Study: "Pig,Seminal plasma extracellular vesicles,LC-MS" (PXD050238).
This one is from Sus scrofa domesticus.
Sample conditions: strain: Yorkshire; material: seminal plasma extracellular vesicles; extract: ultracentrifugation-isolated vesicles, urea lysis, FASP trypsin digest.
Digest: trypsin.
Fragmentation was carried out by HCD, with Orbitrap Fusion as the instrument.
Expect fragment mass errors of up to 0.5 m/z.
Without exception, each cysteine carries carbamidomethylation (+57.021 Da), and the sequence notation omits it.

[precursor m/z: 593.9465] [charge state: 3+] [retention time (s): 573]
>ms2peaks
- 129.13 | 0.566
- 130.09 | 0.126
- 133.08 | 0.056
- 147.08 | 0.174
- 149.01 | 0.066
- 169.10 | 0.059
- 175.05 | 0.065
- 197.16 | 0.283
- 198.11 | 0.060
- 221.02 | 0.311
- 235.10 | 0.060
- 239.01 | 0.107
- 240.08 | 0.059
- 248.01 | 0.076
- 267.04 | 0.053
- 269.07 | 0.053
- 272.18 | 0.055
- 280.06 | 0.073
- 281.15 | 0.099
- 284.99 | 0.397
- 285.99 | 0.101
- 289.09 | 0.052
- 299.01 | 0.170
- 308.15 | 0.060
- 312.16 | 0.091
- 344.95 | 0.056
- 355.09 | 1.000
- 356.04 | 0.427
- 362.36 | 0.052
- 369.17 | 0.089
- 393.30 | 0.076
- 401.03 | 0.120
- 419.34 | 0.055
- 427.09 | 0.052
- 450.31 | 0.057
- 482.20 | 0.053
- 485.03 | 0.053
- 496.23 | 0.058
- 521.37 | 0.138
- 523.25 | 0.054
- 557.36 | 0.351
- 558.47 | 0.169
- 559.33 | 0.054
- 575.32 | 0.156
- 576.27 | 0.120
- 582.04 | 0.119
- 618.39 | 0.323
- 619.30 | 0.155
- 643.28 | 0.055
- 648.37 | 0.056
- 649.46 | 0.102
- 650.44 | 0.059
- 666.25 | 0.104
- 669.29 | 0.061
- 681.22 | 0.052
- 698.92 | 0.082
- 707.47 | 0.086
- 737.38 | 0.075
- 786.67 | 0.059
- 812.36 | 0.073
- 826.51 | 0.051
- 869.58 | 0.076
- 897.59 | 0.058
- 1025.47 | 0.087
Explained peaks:
- y1+ +K, 147.08
- y4+ +TTT, 450.31
- y5+ +A, 521.37
- y6+ +P, 618.39
- y8+ +NH, 869.58
- y9++ +V, 485.03
- y14++, 826.51
- b2+ +KC, 289.09
- b6+, 812.36
- b8+ +VN, 1025.47
- b9++ +H, 582.04
- b11++ +PA, 666.25
- y1-H2O+, 129.13
- b2-NH3+, 272.18
- b12-H2O++, 707.47
- y6+ isotope, 619.30
ID: KCFTCN[Deamidated]VNHPATTTK (good)
Elemental formula: C74H118N22O25S2 | Calculated monoisotopic mass: 1778.8080 Da | Share of listed intensity explained: 26% | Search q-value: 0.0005 | Measured neutral mass: 1778.818 Da | Order not shown by the fragments: F3-N6